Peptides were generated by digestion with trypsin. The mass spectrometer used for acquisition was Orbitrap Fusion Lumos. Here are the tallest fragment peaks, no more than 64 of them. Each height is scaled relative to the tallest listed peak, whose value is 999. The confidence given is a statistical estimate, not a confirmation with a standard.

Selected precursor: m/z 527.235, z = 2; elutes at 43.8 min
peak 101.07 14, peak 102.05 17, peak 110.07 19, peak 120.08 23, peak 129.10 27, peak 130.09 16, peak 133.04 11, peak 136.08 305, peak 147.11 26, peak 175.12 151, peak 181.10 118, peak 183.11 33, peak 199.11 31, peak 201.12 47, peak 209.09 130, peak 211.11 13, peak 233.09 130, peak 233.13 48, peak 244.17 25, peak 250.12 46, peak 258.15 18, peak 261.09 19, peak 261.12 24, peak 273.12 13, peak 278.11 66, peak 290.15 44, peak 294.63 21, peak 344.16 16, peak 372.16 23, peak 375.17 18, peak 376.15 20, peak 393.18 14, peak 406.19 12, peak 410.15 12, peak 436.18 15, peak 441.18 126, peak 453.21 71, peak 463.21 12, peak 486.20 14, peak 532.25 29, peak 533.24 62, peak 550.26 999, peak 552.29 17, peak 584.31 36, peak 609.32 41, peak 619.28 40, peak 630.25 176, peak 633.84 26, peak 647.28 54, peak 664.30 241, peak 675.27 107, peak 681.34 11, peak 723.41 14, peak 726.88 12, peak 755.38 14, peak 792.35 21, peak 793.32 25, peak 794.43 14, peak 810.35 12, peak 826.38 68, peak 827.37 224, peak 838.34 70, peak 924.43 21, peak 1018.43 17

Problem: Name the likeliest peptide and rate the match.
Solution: EPYNPYDR (99%)

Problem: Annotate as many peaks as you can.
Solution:
102.05 a1
136.08 imm. Y
175.12 y1
199.11 a2
209.09 b2-H2O
233.13 int(PY-CO)
250.12 int(YN-CO)
261.12 int(PY)
273.12 y2-NH3
278.11 int(YN)
290.15 y2
372.16 b3-H2O
375.17 int(PYN)
376.15 int(PYD)
436.18 y3-NH3
453.21 y3
486.20 b4-H2O
532.25 y4-H2O
533.24 y4-NH3
550.26 y4
647.28 y5-NH3
664.30 y5
810.35 y6-NH3
827.37 y6
924.43 y7